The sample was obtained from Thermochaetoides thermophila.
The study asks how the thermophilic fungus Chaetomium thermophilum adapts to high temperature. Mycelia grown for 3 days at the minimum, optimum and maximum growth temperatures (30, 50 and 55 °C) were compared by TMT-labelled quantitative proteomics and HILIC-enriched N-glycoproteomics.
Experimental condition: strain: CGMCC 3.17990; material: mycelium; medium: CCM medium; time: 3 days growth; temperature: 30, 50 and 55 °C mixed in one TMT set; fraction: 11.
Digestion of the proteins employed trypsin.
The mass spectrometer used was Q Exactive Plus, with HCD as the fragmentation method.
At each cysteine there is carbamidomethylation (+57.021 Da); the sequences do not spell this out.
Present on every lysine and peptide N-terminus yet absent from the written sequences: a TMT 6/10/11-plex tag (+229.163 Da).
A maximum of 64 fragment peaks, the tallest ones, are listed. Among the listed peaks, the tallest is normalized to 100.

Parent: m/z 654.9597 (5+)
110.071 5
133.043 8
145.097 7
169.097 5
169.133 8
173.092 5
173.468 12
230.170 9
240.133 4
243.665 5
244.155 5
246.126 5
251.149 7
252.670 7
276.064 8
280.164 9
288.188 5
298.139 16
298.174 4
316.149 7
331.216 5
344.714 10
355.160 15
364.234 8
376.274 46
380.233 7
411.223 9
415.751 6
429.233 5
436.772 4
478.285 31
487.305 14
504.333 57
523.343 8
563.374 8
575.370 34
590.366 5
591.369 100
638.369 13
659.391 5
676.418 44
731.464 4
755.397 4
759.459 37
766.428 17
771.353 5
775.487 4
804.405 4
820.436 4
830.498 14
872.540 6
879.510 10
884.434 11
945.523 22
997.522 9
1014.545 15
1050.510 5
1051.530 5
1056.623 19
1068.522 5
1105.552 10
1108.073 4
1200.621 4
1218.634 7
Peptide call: TFLPAADCLLEM[Oxidation]MILHLPSPVTAQK
ID confidence: 80%
Lower-ranked matches: TFLPAADCLLEMM[Oxidation]ILHLPSPVTAQK [20%]
Too few site-determining ions to place the modification firmly.
Measured neutral mass: 3269.762 Da
Matched peaks for the first candidate: 110.071 imm(H), 133.043 imm(C(cam)), 145.097 internal-TA-CO, 169.097 internal-PA, 173.092 internal-TA, 230.170 cleaved tag, 240.133 internal-PAA, 244.155 y2-NH3²⁺, 251.149 internal-LH, 252.670 y2²⁺, 276.064 internal-DC, 280.164 internal-LPS-H2O, 288.188 y3²⁺, 298.174 internal-LPS, 331.216 b1, 355.160 internal-PAAD, 364.234 internal-ILH, 376.274 y1, 436.772 y6²⁺, 478.285 b2, 487.305 y2-NH3, 504.333 y2, 563.374 a3, 575.370 y3, 591.369 b3, 659.391 y4-NH3, 676.418 y4, 731.464 a5, 759.459 b5, 775.487 y5, 830.498 b6, 872.540 y6, 945.523 b7, 1051.530 b16²⁺, 1056.623 y8, 1105.552 b8, 1108.073 b17²⁺, 1200.621 b9-H2O, 1218.634 b9